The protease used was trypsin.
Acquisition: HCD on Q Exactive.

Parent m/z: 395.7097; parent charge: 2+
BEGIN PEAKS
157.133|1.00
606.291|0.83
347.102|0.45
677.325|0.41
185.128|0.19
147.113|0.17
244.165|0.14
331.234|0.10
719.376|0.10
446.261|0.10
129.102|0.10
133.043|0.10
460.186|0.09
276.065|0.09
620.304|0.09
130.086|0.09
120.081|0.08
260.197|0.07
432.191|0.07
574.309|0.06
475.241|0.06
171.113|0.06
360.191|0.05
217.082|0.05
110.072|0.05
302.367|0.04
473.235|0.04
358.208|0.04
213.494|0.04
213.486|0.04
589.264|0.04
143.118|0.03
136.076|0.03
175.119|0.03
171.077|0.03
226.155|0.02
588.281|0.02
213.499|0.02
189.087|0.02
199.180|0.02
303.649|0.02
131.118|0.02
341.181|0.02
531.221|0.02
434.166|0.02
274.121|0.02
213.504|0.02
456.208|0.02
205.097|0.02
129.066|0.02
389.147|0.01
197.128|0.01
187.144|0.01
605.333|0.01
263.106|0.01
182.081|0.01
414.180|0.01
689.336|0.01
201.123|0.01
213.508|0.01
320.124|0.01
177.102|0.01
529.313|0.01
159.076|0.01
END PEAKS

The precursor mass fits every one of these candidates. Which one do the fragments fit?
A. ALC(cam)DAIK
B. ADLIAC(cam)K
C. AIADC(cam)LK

A, peptide ALC(cam)DAIK.

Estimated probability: 0.99
What each peak is: 129.102 = y1-H2O; 130.086 = y1-NH3; 133.043 = immonium C(cam); 147.113 = y1; 157.133 = a2; 185.128 = b2; 260.197 = y2; 274.121 = LC(cam) internal; 276.065 = C(cam)D internal; 303.649 = y5++; 331.234 = y3; 347.102 = C(cam)DA internal; 360.191 = y6++; 389.147 = LC(cam)D internal; 432.191 = a4; 446.261 = y4; 460.186 = b4; 531.221 = b5; 588.281 = y5-H2O; 589.264 = y5-NH3; 606.291 = y5; 719.376 = y6